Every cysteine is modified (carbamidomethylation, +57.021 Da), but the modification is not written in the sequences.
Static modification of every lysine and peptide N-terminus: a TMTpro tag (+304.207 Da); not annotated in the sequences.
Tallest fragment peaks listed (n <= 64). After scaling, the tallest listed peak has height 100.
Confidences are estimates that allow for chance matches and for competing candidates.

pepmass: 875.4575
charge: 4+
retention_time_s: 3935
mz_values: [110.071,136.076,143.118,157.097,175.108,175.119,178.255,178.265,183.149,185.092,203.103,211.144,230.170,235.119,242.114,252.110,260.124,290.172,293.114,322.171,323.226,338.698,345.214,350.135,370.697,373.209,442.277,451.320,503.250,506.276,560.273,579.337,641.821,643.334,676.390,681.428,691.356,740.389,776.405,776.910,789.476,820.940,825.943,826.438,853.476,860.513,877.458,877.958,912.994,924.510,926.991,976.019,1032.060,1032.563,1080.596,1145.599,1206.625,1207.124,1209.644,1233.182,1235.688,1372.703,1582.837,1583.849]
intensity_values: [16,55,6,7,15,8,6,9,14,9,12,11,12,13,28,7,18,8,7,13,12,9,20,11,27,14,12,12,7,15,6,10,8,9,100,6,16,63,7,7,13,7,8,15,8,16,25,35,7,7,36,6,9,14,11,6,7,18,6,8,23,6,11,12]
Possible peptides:
1) TTGIVLD[-18.0106]SGDGVTHNVPIYEGYALPHAIM[+15.9949]R	5%
2) TTGIVLDSGD[-18.0106]GVTHNVPIYEGYALPHAIM[+15.9949]R	5%
3) T[-18.0106]TGIVLDSGDGVTHNVPIYEGYALPHAIM[+15.9949]R	5%
4) TT[-18.0106]GIVLDSGDGVTHNVPIYEGYALPHAIM[+15.9949]R	5%
5) something else	80%
Precursor neutral mass: 3497.801 Da
Assignments (best match):
y6-CH4SO 676.390
y6 740.389
imm Y 136.076
b16++ 926.991
b15++ isotope 877.958
y6++ 370.697
b15++ 877.458
b21++ isotope 1207.124
y8-CH4SO 860.513
imm H 110.071
y4 506.276
b18++ isotope 1032.563
y7-CH4SO 789.476
y5++ 322.171
y14-CH4SO isotope 1583.849
y4-CH4SO 442.277
internal-YEG 350.135
y10-CH4SO 1080.596
y14-CH4SO 1582.837
y5-CH4SO 579.337
y6-CH4SO++ 338.698
y5 643.334
b18++ 1032.060
y1 175.119
y5-CH4SO++ 290.172
y7 853.476
b21++ 1206.625
y8 924.510
internal-PIYE 503.250
y11-CH4SO 1209.644
y12-CH4SO 1372.703
internal-PIYEG 560.273

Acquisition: In terms of species, the sample is from Mus musculus. Recorded for this sample: material: heart. Digestion enzyme: trypsin. Run on Orbitrap Fusion Lumos, fragmented with HCD.